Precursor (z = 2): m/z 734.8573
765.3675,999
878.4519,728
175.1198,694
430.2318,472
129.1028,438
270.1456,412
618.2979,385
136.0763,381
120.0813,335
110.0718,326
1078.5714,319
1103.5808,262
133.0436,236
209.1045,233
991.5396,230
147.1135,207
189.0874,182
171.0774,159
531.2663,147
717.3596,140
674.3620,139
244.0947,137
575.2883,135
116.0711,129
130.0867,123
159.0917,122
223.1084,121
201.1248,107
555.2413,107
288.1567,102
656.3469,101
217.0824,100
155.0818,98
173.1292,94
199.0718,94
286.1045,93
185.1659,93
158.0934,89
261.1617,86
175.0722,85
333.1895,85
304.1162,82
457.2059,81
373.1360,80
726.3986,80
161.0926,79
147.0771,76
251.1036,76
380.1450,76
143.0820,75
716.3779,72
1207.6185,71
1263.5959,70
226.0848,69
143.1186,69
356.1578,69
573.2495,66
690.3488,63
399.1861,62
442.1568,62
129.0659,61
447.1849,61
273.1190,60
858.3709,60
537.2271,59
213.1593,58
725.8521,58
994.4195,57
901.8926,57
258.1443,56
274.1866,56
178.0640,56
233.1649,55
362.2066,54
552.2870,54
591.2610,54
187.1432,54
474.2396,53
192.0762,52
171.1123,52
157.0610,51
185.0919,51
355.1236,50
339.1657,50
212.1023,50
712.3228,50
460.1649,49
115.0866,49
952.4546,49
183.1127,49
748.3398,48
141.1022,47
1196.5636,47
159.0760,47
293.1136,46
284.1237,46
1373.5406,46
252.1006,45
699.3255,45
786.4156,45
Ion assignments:
175.1198 y(1)
474.2396 y(4)
531.2663 y(5)
618.2979 y(6)
765.3675 y(7)
878.4519 y(8)
991.5396 y(9)
1078.5714 y(10)
1207.6185 y(11)
175.0722 b(2)
591.2610 b(6)
158.0934 y(1)-NH3
748.3398 y(7)-NH3
157.0610 b(2)-H2O
244.0947 b(3)-H2O
373.1360 b(4)-H2O
460.1649 b(5)-H2O
573.2495 b(6)-H2O
147.0771 a(2)
725.8521 p-H2O++
286.1045 internal SSE-H2O
304.1162 internal SSE
120.0813 Imm-F
Peptide candidates:
1) SSSESLIFSGNQGR: confident, 99%
Mass error: +3.2 ppm
Explained intensity: 38%
Observed mass: 1467.700 Da

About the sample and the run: Sample from Homo sapiens. Recorded for this sample: material: integrin adhesion complexes from keratinocytes; time: 72 h culture; extract: DTBP-crosslinked integrin adhesion complex isolation, in-gel trypsin digestion. Cleaved with trypsin. Mass spectrometer used: Q Exactive HF.